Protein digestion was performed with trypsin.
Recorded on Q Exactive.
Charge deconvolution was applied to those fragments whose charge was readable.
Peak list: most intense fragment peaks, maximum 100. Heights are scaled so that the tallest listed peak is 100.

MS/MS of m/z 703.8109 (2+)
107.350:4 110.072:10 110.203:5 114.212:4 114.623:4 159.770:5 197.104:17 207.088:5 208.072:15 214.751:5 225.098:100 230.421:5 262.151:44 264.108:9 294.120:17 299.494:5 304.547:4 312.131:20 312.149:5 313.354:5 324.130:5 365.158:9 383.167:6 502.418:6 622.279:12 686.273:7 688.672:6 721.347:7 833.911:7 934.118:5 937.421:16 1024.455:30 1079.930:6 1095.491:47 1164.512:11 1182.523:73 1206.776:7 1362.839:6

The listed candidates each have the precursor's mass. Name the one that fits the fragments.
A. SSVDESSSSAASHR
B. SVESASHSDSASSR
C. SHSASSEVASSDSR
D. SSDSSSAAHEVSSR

Final answer: C, SHSASSEVASSDSR. b and y ions matched in the spectrum: 0 for A, 2 for B, 11 for C and 1 for D.

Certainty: 0.99
Identified fragments: 262.15 -> y2, 622.28 -> y6, 721.35 -> y7, 937.42 -> y9, 1024.46 -> y10, 1095.49 -> y11, 1182.52 -> y12, 225.10 -> b2, 312.13 -> b3, 383.17 -> b4, 686.27 -> b7, 1164.51 -> y12-H2O, 207.09 -> b2-H2O, 294.12 -> b3-H2O, 365.16 -> b4-H2O, 197.10 -> a2, 110.07 -> Imm-H